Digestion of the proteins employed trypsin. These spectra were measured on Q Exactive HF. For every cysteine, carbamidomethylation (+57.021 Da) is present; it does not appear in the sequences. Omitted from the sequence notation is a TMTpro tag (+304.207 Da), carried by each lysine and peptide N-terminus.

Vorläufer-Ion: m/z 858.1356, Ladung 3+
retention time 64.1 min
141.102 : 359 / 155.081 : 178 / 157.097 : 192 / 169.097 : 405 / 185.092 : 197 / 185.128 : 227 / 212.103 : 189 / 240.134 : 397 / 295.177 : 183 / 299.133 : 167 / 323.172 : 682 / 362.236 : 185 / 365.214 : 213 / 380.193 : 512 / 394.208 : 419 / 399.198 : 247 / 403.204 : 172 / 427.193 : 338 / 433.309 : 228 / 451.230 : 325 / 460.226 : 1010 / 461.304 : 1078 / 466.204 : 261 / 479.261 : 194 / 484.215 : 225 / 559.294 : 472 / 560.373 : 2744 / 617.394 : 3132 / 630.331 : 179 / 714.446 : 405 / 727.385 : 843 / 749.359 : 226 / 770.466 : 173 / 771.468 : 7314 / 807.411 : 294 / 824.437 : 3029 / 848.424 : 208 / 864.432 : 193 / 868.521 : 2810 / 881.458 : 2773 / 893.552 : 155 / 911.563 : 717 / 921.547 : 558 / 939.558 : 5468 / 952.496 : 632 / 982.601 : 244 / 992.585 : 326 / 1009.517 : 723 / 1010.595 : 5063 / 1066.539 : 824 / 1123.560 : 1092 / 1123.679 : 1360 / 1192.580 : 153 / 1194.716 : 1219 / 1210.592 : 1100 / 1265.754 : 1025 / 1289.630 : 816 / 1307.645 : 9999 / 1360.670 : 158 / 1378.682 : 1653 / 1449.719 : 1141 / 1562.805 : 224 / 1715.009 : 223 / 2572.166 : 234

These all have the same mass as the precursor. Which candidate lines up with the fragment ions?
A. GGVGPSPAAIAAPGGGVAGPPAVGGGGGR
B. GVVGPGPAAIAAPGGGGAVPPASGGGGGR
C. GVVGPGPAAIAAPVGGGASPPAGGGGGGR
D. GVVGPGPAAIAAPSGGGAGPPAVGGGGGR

Option: D; peptide: GVVGPGPAAIAAPSGGGAGPPAVGGGGGR. Matches (b and y ions) = 9 for A, 19 for B, 19 for C and 28 for D.

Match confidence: 0.99
Ions assigned:
y17+	1307.645
b6+	771.468
b8+	939.558
b9+	1010.595
b4+	617.394
y10+	824.437
b7+	868.521
y11+	881.458
b3+	560.373
y18+	1378.682
b10+	1123.679
b11+	1194.716
y19+	1449.719
y16+	1210.592
y15+	1123.560
b2+	461.304
b12+	1265.754
y6+	460.226
y9+	727.385
y14+	1066.539
y17-H2O+	1289.630
y13+	1009.517
a8+	911.563
int. PGPA	323.172
y12+	952.496
b8-H2O+	921.547
y7+	559.294
int. PGPAA	394.208
int. PA	169.097
b5+	714.446
int. PAA	240.134
int. PA-CO	141.102
int. PSGGGA	427.193
b9-H2O+	992.585
y10-NH3+	807.411
a9+	982.601
a2+	433.309
int. AI	185.128
y20+	1562.805
int. PS	185.092
int. PPAVGG	479.261
y11-NH3+	864.432
int. VG	157.097
int. GPG	212.103
b1+	362.236
y8+	630.331
int. GP	155.081
y5+	403.204
int. PSGG	299.133
y18-H2O+	1360.670
y16-H2O+	1192.580